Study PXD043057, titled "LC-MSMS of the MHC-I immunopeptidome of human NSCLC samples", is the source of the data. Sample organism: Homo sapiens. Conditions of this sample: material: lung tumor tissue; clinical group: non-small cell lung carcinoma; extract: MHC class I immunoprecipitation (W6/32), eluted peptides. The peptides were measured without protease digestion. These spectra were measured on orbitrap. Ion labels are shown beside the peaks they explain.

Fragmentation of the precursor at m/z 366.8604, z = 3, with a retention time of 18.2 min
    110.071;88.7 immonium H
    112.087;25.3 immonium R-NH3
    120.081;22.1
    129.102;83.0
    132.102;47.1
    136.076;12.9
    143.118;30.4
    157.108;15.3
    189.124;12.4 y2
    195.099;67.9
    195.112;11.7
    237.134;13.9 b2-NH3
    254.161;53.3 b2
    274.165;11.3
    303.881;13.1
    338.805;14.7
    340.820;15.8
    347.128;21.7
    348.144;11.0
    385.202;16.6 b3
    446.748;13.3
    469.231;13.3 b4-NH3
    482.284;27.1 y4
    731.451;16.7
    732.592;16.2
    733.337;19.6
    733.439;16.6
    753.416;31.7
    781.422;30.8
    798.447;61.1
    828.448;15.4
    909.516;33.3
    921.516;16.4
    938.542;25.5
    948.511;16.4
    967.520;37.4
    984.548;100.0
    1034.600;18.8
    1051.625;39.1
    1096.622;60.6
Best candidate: RPMTMHRAV
Match confidence: highly likely
Chemical formula: C45H79N17O11S2 | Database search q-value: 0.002 | Protein match: GATOR2 complex protein WDR59 (WDR59, Q6PJI9) | Residues: 555-563 | Observed mass: 1097.559 Da | Residues whose order the peaks leave open: R1-P2, T4-M5, H6-R7, A8-V9